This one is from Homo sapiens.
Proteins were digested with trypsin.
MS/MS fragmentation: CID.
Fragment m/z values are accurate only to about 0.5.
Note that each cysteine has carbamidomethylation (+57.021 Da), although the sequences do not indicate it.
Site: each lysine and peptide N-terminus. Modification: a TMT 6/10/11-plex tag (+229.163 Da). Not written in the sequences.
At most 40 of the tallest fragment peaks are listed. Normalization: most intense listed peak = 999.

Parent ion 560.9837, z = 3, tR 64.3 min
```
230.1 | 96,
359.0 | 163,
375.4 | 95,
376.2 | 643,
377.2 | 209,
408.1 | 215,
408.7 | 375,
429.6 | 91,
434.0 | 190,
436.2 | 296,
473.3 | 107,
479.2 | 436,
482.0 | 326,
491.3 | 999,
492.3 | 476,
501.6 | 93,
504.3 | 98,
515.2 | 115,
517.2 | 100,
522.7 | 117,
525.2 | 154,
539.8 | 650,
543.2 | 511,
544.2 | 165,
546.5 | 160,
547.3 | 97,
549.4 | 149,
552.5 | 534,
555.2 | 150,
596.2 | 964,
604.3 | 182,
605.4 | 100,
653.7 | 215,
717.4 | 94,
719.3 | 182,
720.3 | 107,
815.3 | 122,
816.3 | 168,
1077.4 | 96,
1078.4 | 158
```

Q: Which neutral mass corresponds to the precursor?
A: The value is 1679.929 Da, the product of (m/z − 1.00728) and 3.

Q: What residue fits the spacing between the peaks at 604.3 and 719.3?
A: A difference of 115.0 is observed; it matches aspartate (D), residue mass 115.0.

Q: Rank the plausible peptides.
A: NPQFVFDIDK (0.99)

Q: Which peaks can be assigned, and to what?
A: 376.2: y1 +K | 491.3: y2 +D | 604.3: y3 +I | 719.3: y4 +D | 434.0: y5(2+) +F | 815.3: b5 | 408.7: b5(2+) | 482.0: b6(2+) +F | 1077.4: b7 +D | 596.2: b8(2+) +I | 653.7: b9(2+) +D | 555.2: precursor-H2O(3+) | 377.2: y1 isotope | 720.3: y4 isotope

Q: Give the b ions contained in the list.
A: b5, b6, b7, b8 and b9.

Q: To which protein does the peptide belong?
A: Plexin-D1 (PLXND1, Q9Y4D7), residues 1778 to 1787.

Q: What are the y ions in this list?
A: y1, y2, y3, y4 and y5.